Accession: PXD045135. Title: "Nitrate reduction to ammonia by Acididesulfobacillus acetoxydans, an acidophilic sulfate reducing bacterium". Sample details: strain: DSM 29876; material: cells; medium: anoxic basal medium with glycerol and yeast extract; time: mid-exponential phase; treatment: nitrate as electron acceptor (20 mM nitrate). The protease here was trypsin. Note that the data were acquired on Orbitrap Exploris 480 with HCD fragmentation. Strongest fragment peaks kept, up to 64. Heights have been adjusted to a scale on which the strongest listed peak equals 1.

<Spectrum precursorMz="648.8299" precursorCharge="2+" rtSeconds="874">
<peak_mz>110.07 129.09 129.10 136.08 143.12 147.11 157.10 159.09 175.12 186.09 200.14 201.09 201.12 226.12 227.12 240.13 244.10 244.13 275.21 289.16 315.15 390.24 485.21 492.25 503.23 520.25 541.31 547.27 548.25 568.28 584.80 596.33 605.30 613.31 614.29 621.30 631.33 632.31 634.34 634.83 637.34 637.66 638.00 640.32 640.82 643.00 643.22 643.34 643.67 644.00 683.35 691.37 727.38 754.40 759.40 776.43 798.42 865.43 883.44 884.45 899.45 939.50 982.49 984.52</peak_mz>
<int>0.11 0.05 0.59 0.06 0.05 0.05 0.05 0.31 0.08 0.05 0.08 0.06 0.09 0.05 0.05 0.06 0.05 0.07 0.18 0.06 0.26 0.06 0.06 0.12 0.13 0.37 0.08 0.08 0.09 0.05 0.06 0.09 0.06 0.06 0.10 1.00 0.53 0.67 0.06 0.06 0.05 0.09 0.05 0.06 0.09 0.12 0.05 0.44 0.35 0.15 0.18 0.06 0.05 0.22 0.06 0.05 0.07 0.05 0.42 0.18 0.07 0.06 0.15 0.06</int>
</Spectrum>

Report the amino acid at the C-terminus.
That is arginine (R).

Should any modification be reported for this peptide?
The answer is no.

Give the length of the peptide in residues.
It contains 12 residues.

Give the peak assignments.
ion	m/z
immonium H	110.07
immonium W	159.09
y1	175.12
y2	289.16
b3	315.15
y10²⁺	584.80
y5	596.33
y11²⁺	613.31
b6	614.29
p-NH3²⁺	640.32
y6	683.35
y7	754.40
y8-H2O	865.43
y8	883.44
y9	982.49

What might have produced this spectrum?
  AGWVEASGHLNR	very high, 99%

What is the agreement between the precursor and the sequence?
Expected m/z 648.8258; deviation +6.3 ppm.

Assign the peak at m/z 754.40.
The peak at m/z 754.40 is y7: the last 7 residues (ASGHLNR), charge 1+.